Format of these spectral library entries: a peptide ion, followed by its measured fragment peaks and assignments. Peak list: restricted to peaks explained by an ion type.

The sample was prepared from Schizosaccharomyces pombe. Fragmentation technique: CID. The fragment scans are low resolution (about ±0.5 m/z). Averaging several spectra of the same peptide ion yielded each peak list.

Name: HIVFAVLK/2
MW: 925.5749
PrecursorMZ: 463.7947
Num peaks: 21
147.10 3 y1
223.20 29 a2
242.20 2 y2-H2O
251.10 35 b2
260.20 5 y2
332.20 9 b3-H2O
350.30 3 b3
568.40 6 b5
569.40 2 b5 13C
577.40 10 y5
578.40 2 y5 13C
639.40 2 a6
667.40 20 b6
668.40 6 b6 13C
676.40 100 y6
677.40 26 y6 13C
752.40 2 a7
780.50 13 b7
781.50 4 b7 13C
789.50 24 y7
790.50 8 y7 13C
Estimated probability: 99%

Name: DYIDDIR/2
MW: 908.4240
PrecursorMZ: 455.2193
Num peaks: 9
251.20 40 a2
279.00 38 b2
288.30 11 y2
392.20 11 b3
446.10 43 prec-H2O^2+
518.50 54 y4
622.30 15 b5
631.30 100 y5
632.20 8 y5 13C
Estimated probability: 90%

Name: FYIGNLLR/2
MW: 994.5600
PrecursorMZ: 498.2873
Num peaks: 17
175.10 2 y1
283.20 36 a2
288.30 4 y2
311.10 34 b2
343.30 2 y6^2+
401.30 2 y3
424.20 7 b3
425.10 1 b3 13C
481.20 2 b4
515.40 4 y4
572.40 42 y5
573.40 4 y5 13C
685.40 100 y6
686.50 12 y6 13C
691.20 3 b6-NH3
804.40 3 b7-NH3
848.50 2 y7
Estimated probability: 99%

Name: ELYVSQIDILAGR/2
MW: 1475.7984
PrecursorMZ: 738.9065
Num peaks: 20
232.30 13 y2
303.30 19 y3
416.30 35 y4
487.20 17 b4-H2O
505.30 11 b4
529.40 14 y5
617.80 13 y11^2+
644.40 35 y6
645.60 18 y6 13C
702.40 14 b6-H2O
720.40 49 b6
721.50 24 b6 13C
757.30 41 y7
815.30 18 b7-H2O
833.50 15 b7
885.60 17 y8
972.50 100 y9
1071.60 34 y10
1245.50 24 b11
1246.50 11 b11 13C
Estimated probability: 99%

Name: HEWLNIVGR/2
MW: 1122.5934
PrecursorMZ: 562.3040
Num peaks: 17
232.20 7 y2
249.10 21 b2-H2O
267.10 20 b2
435.10 18 b3-H2O
436.30 3 b3-H2O 13C
453.20 12 b3
540.40 5 y5-H2O
553.40 40 prec-H2O^2+
671.30 33 y6
672.40 7 y6 13C
680.30 4 b5
857.40 100 y7
858.50 38 y7 13C
892.30 8 b7
968.60 3 y8-H2O
986.50 32 y8
987.50 15 y8 13C
Estimated probability: 99%

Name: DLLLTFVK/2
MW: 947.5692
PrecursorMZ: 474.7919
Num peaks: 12
201.20 32 a2
229.10 29 b2
324.20 10 b3-H2O
342.20 30 b3
376.20 15 y3-NH3
393.20 10 y3
455.20 27 b4
465.50 56 prec-H2O^2+
494.30 37 y4
607.50 79 y5
720.60 100 y6
802.60 15 b7
Estimated probability: 99%